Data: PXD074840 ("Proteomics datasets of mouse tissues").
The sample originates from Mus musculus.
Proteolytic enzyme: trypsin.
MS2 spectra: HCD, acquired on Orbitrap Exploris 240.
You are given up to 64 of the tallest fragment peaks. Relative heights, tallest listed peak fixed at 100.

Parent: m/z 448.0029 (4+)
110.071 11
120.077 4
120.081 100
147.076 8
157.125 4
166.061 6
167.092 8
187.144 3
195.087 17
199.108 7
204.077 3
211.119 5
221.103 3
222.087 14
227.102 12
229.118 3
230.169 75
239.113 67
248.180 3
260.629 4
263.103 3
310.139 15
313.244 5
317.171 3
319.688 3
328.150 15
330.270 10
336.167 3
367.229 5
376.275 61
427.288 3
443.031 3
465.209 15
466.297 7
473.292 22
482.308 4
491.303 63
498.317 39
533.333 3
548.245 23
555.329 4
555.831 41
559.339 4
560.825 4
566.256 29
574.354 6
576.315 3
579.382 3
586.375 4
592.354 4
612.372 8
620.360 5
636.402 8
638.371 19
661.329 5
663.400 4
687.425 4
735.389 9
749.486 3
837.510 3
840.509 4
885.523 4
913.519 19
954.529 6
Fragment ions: y1 +K[TMT6plex] = 376.275 | y2 +D = 491.303 | y3 +F = 638.371 | y3 2+ = 319.688 | y4 2+ +K[TMT6plex] = 498.317 | y5 2+ +D = 555.831 | y6 2+ +L = 612.372 | b2 +TH = 239.113 | b3 +P = 336.167 | b4 +E = 465.209 | b5 +T = 566.256 | b8 2+ +LDK[TMT6plex] = 576.315 | y2-H2O = 473.292 | y3-H2O = 620.360 | b2-H2O = 221.103 | b5-H2O = 548.245 | b6-H2O = 661.329 | a2 = 211.119 | int. PE-CO = 199.108 | int. PE = 227.102 | int. LD = 229.118 | int. FD = 263.103 | int. PET-H2O = 310.139 | int. PET = 328.150 | int. LDK[TMT6plex] = 586.375 | int. TLDK[TMT6plex] = 687.425 | int. DK[TMT6plex]FD = 735.389 | int. PETLDK[TMT6plex] = 913.519 | immonium H = 110.071 | immonium F = 120.081 | tag ion = 230.169
Candidates:
  THPETLDK[TMT6plex]FDK[TMT6plex] (confidence 99%)
Modifications: a TMT 6/10/11-plex tag on K8 and a TMT 6/10/11-plex tag on K11; Theoretical neutral mass: 1787.9823 Da; Cleavages seen: 9 of 10; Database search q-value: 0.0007; From protein: Myoglobin (Mb, P04247); Precursor neutral mass: 1787.982 Da; Residues whose order the peaks leave open: T1-H2